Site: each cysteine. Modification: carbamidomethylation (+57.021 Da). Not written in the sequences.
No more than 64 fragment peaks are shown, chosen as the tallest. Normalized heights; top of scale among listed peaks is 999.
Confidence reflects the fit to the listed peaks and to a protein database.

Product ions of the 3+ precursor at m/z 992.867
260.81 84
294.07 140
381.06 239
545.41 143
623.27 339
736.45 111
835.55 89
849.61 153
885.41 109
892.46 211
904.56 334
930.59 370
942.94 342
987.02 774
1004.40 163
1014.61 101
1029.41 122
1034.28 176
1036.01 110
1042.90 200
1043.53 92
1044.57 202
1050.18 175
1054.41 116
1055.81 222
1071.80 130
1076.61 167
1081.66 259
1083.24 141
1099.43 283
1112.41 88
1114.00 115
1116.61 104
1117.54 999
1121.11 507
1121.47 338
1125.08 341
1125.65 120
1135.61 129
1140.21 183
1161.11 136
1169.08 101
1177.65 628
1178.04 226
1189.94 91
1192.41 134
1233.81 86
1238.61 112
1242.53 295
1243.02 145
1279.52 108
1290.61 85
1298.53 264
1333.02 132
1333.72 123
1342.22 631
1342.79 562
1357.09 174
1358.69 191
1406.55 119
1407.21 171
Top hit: NEENIEFQIPSDVVEDLLGVLELSFK, 0.90
Backbone bonds with an ion: 11 of 25 | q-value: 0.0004 | Protein's organism: Desulfococcus multivorans | Observed mass: 2975.579 Da
Matched peaks: 294.07 = y2+ | 381.06 = y3+ | 623.27 = y5+ | 736.45 = y6+ | 835.55 = y7+ | 892.46 = y8+ | 1233.81 = y11+ | 930.59 = y17++ | 1125.08 = y20++ | 1004.40 = b8+ | 1117.54 = b9+ | 1042.90 = b18++ | 1071.80 = b19++ | 1121.11 = b20++ | 1177.65 = b21++ | 1242.53 = b22++ | 1298.53 = b23++ | 1342.22 = b24++ | 1099.43 = b9-H2O+

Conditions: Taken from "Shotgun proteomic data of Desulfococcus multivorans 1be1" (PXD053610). Source species: Desulfococcus multivorans DSM 2059. Proteogenomic study of how Desulfobacteraceae sulfate-reducing bacteria achieve nutritional versatility. Desulfococcus multivorans 1be1 was grown on many single substrates (17 conditions), and whole-cell soluble proteomes from three biological replicates per substrate were profiled by shotgun LC-MS/MS to find substrate-specific and constitutive proteins. Sample conditions: strain: 1be1 (DSM 2059); material: cells; extract: whole-cell lysate, tryptic digest (soluble proteins, shotgun). Protease used: trypsin. Instrument for these spectra: Bruker Daltonics amaZon series. Expect fragment mass errors of up to 0.5 m/z.